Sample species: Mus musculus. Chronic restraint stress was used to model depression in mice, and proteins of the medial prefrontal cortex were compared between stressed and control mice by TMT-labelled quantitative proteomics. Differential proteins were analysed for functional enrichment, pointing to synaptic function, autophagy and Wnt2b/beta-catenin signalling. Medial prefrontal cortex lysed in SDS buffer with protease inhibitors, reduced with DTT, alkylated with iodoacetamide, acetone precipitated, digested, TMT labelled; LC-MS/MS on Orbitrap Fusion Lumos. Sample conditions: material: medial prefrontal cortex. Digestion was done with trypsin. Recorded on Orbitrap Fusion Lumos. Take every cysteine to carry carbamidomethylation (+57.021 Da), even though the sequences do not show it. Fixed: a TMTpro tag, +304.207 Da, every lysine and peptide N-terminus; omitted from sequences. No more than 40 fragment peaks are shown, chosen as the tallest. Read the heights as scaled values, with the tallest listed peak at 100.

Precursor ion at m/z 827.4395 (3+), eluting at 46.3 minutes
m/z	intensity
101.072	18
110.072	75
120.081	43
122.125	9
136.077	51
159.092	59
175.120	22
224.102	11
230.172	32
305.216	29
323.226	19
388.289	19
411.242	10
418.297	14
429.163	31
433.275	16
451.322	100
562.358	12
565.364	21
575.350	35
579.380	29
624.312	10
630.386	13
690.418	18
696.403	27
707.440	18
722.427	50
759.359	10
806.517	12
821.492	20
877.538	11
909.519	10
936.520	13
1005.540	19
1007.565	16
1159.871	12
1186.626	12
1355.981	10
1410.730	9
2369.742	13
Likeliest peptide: QAAFVDSYCWAAVQQK
Estimated probability: 0.99
Mods: only the fixed ones | Elemental formula: C100[13C]14H172N24[15N]4O31S | Error: +6.1 ppm | Matched intensity: 59% | Bond coverage: 11 of 15 | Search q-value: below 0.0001 | Source protein: Pannexin-1 (Panx1, Q9JIP4) | Position in protein: 76-91 | Observed mass: 2479.297 Da
Ions assigned:
101.072	18	imm(Q)
110.072	75	none
120.081	43	imm(F)
122.125	9	none
136.077	51	imm(Y)
159.092	59	imm(W)
175.120	22	none
224.102	11	none
230.172	32	none
305.216	29	tag ion
323.226	19	none
388.289	19	none
411.242	10	none
418.297	14	none
429.163	31	none
433.275	16	b_1
451.322	100	y_1
562.358	12	y_2-NH3
565.364	21	none
575.350	35	b_3
579.380	29	y_2
624.312	10	none
630.386	13	none
690.418	18	y_3-NH3
696.403	27	none
707.440	18	y_3
722.427	50	b_4
759.359	10	none
806.517	12	y_4
821.492	20	b_5
877.538	11	y_5
909.519	10	none
936.520	13	b_6
1005.540	19	b_7-H2O
1007.565	16	none
1159.871	12	none
1186.626	12	b_8
1355.981	10	none
1410.730	9	none
2369.742	13	none